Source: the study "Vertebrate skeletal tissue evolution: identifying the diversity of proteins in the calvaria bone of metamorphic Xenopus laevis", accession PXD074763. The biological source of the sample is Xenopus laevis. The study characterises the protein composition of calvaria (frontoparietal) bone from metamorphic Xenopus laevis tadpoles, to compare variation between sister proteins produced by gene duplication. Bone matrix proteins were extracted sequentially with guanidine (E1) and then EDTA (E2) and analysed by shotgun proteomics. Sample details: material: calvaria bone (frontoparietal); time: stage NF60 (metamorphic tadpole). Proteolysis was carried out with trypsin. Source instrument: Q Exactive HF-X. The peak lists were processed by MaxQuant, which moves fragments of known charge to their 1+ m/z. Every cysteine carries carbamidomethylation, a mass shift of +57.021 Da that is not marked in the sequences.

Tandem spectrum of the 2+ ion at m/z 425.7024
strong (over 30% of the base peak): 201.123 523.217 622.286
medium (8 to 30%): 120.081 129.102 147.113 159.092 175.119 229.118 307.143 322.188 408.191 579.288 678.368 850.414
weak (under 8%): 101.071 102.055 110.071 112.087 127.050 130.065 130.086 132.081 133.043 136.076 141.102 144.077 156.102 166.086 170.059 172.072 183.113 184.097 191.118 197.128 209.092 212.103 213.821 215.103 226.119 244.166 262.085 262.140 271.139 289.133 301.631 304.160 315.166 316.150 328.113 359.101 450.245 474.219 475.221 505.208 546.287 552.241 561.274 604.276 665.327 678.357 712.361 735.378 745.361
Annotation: 147.113 y1, 307.143 y2, 408.191 y3, 523.217 y4, 622.286 y5, 229.118 b2, 129.102 y1-H2O, 130.086 y1-NH3, 289.133 y2-H2O, 505.208 y4-H2O, 604.276 y5-H2O, 201.123 a2, 215.103 VD internal, 262.085 TC internal, 316.150 VDT internal, 133.043 Imm-C(cam)
Peptide call: DLVDTCK
Probability: 99%
PTMs: only the fixed ones; Theoretical neutral mass: 849.3902 Da; Precursor error: +0.0 ppm; Share of listed intensity explained: 54%; Bonds covered: 5 of 6; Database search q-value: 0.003